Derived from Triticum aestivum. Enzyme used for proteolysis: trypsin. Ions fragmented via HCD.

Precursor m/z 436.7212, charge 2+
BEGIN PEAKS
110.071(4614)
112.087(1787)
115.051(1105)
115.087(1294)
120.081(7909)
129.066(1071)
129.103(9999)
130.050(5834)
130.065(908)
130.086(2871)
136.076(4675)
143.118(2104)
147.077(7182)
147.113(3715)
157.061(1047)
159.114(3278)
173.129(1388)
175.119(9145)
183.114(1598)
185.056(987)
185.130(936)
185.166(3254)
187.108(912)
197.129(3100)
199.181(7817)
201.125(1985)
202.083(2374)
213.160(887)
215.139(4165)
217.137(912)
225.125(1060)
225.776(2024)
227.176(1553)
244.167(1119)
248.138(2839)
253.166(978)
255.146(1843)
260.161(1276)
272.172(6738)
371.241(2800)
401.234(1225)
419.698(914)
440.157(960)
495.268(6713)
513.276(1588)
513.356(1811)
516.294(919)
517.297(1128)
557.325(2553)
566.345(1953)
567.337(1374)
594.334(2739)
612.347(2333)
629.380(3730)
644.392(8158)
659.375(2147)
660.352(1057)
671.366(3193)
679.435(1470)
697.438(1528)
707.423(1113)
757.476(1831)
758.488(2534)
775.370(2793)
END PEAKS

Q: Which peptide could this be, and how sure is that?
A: SNNWVPR
How sure: confident, 98%

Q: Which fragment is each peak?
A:
112.087 R-17 immonium
175.119 y1
185.056 b2-17
202.083 b2
255.146 y2-17
272.172 y2
371.241 y3
557.325 y4
671.366 y5

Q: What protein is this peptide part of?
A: Eukaryotic translation initiation factor isoform 4G-1 (Q03387), residues 434 to 440; the same sequence is also encoded elsewhere (other genes: 4).